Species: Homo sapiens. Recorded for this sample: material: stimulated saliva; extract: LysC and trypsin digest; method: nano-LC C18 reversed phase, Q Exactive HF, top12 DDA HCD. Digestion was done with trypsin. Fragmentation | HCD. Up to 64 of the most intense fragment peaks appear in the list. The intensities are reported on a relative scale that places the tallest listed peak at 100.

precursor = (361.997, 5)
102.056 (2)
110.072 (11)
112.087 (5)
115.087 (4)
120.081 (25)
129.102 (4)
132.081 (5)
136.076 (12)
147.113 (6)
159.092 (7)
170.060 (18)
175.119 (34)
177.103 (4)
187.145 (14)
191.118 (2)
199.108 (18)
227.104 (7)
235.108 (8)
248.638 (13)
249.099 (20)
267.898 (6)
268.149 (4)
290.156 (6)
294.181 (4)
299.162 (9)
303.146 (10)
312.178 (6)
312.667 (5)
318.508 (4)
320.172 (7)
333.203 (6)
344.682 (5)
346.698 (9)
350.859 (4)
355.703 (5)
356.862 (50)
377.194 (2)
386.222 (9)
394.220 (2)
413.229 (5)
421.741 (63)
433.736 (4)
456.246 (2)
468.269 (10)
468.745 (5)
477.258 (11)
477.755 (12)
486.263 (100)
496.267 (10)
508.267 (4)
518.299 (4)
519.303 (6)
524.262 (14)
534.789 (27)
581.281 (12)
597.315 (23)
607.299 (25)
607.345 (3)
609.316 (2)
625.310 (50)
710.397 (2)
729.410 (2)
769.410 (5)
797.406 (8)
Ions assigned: y1 at 175.119, y2 at 312.178, y4 at 468.269, y6(2+) at 386.222, y7(2+) at 421.741, y8(2+) at 486.263, y9(2+) at 534.789, y9(3+) at 356.862, y12(3+) at 477.258, y13(3+) at 496.267, b2 at 320.172, b3 at 377.194, b4 at 524.262, b5 at 625.310, y3-NH3 at 394.220, y5-NH3 at 607.345, y7-NH3(2+) at 413.229, b2-NH3 at 303.146, b5-H2O at 607.299, a5 at 597.315, internal PE-CO at 199.108, internal PE at 227.104, imm(E) at 102.056, imm(H) at 110.072, imm(R-NH3) at 112.087, imm(F) at 120.081, imm(Y) at 136.076
ID: YRGFTIPEAFRGVHR
Assignment confidence: high, 99%
Not ruled out: none in contention
PTMs: none
Formula: C83H124N26O20
Bond coverage: 11 of 14
Source protein: Chloride intracellular channel protein 1 (CLIC1, O00299)
Position in protein: 194-208
Precursor neutral mass: 1804.949 Da
Order not fixed by the main ion series: Y1-R2, F10-R11, G12-V13